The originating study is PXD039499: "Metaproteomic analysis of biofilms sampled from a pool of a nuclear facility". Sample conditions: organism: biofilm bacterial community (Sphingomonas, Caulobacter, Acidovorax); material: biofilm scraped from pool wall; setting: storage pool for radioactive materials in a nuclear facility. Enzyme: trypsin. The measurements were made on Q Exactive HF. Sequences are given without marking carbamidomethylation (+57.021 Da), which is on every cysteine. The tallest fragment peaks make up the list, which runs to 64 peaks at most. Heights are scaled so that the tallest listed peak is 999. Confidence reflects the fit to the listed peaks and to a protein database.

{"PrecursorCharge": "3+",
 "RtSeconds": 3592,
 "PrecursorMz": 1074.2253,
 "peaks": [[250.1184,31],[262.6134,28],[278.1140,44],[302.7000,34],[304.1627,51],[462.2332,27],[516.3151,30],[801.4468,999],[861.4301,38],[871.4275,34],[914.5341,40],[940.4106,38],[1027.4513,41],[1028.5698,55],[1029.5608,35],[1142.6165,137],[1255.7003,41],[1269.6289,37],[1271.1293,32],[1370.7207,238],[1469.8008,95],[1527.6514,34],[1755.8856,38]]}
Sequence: FVSSNTASIFGPVSAGTQVDLNNIPTSLVER
Certainty: good
Modified residues: none
Chemical formula: C141H226N38O48
Backbone bonds with an ion: 9 of 30
Measured neutral mass: 3219.654 Da
Peaks accounted for: y2 304.1627, y4 516.3151, y7 801.4468, y8 914.5341, y9 1028.5698, y10 1142.6165, y11 1255.7003, y12 1370.7207, y13 1469.8008